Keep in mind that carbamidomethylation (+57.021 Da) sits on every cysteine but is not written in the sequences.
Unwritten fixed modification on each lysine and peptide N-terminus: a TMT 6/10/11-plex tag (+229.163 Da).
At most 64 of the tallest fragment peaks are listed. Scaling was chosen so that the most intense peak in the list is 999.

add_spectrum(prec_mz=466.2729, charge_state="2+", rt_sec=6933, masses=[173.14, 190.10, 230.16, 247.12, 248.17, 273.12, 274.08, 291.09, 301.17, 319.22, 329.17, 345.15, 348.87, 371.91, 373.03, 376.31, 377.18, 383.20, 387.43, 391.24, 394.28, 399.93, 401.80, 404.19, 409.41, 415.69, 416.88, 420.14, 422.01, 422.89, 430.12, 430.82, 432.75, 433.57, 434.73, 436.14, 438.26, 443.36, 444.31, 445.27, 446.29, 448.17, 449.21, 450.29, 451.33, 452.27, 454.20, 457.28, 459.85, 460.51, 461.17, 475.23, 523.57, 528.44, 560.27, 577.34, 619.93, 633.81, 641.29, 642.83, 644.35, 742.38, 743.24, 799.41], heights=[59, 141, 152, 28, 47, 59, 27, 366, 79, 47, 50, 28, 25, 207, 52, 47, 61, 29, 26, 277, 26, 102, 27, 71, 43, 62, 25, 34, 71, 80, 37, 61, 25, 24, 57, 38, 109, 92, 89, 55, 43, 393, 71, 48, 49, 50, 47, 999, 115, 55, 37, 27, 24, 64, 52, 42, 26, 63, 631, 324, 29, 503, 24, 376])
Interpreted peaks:
  190.10 y_2
  291.09 y_3
  404.19 y_4
  461.17 y_5
  560.27 y_6
  301.17 b_1
  528.44 b_4
  641.29 b_5
  742.38 b_6
  799.41 b_7
  443.36 a_3
  457.28 precursor-H2O++
  743.24 b_6 isotope
Matches:
* AAVGLTGN (99%)
Elemental formula: C37[13C]4H71N10[15N]O13 | Precursor error: -2.7 ppm | Intensity explained: 49% | Backbone bonds with an ion: 7 of 7 | Protein match: Microtubule-associated protein 4 (Map4, Q5M7W5) | Neutral mass: 930.531 Da | Cleavage: one end was not made by the enzyme

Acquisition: The sample was obtained from Rattus norvegicus. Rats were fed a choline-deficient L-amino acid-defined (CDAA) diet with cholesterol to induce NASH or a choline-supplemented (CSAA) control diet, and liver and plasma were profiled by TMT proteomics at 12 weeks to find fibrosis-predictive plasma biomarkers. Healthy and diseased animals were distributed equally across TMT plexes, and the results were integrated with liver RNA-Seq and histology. Enzymatic digestion was performed using trypsin. These are CID spectra acquired on Orbitrap Fusion Lumos. MS2 resolution: low (0.5 m/z tolerance).